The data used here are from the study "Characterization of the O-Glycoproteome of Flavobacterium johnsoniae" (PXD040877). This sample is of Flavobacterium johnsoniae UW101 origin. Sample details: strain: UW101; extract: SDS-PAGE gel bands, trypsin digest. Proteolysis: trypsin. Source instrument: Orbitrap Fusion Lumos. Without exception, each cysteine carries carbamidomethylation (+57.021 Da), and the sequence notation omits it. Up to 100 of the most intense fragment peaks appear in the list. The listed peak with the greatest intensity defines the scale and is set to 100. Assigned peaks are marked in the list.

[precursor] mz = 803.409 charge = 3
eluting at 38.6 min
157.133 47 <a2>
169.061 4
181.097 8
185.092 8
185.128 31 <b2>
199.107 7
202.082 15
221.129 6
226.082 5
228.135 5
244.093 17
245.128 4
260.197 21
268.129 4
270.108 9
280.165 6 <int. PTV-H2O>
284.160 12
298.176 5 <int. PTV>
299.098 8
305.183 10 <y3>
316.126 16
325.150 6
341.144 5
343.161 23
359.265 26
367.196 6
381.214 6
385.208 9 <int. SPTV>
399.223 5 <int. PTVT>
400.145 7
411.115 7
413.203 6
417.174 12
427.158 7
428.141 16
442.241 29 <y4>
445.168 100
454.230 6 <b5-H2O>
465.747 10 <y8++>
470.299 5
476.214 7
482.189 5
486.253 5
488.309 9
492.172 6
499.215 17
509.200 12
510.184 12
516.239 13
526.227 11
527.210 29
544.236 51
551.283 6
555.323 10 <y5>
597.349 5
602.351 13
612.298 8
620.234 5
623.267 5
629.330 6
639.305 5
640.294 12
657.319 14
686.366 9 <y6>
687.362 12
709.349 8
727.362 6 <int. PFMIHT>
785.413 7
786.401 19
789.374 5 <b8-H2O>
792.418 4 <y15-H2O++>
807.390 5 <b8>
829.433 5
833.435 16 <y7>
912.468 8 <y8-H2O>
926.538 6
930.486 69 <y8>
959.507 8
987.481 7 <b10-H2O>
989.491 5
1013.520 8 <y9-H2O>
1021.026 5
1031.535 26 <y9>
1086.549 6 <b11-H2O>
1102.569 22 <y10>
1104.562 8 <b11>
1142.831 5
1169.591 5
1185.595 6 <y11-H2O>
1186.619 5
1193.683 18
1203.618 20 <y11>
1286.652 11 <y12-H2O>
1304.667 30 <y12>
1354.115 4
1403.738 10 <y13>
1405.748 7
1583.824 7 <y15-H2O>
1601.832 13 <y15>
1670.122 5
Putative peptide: ALEGTFTSPTVTTATPFMIHTGK
Chance of being right: 99%
Alternative assignments: none found
Chemical formula: C108H170N26O34S
Cleavages seen: 13 of 22
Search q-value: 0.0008
Protein match: Hypothetical lipoprotein (Fjoh_5006, A5F9W8)
Species: Flavobacterium johnsoniae
Measured neutral mass: 2407.205 Da
Termini: one end was not made by the enzyme
Stretches of unproven order: A1-L2, E3-S8, P9-T10, T21-K23